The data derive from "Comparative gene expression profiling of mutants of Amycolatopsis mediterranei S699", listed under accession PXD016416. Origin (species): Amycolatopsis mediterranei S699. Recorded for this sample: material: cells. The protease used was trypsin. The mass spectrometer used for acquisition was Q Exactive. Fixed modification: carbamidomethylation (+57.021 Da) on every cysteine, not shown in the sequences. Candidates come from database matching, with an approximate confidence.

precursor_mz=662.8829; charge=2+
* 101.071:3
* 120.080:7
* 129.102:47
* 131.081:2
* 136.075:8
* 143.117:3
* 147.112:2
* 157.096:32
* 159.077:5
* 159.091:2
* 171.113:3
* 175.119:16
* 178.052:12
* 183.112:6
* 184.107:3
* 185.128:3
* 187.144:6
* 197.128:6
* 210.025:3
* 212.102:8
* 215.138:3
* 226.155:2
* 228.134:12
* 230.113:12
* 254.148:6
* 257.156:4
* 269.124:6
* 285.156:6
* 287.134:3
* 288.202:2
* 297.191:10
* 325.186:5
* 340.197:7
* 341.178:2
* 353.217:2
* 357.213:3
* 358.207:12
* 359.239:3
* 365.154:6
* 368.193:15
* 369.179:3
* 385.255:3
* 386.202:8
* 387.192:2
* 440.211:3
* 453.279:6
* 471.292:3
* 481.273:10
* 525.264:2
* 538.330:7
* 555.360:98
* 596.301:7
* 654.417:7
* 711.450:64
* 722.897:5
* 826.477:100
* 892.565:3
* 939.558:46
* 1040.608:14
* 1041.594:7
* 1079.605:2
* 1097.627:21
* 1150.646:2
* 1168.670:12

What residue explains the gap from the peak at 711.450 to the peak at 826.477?
Peak-to-peak difference 115.027; matches aspartate (D), residue mass 115.027.

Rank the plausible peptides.
- GVAGTIDGVPVALR	secure, 99%

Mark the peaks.
129.102 -> a2 | 131.081 -> internal-GT-CO | 143.117 -> internal-VA-CO | 157.096 -> b2 | 159.077 -> internal-GT | 171.113 -> internal-VA | 175.119 -> y1 | 185.128 -> internal-AL | 187.144 -> internal-TI-CO | 197.128 -> internal-VP | 212.102 -> internal-AGT-H2O | 215.138 -> internal-TI | 228.134 -> b3 | 230.113 -> internal-AGT | 254.148 -> internal-GVP | 285.156 -> b4 | 288.202 -> y2 | 353.217 -> internal-GVPV | 358.207 -> a5 | 359.239 -> y3 | 368.193 -> b5-H2O | 369.179 -> internal-DGVP | 386.202 -> b5 | 481.273 -> b6-H2O | 538.330 -> y5-NH3 | 555.360 -> y5 | 596.301 -> b7-H2O | 711.450 -> y7 | 826.477 -> y8 | 939.558 -> y9 | 1040.608 -> y10 | 1097.627 -> y11 | 1150.646 -> b13 | 1168.670 -> y12

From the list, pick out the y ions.
y1, y2, y3, y5, y7, y8, y9, y10, y11 and y12.

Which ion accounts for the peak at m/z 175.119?
The ion at m/z 175.119 is y1, corresponding to the last residue (R), charge 1+.

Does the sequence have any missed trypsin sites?
None present.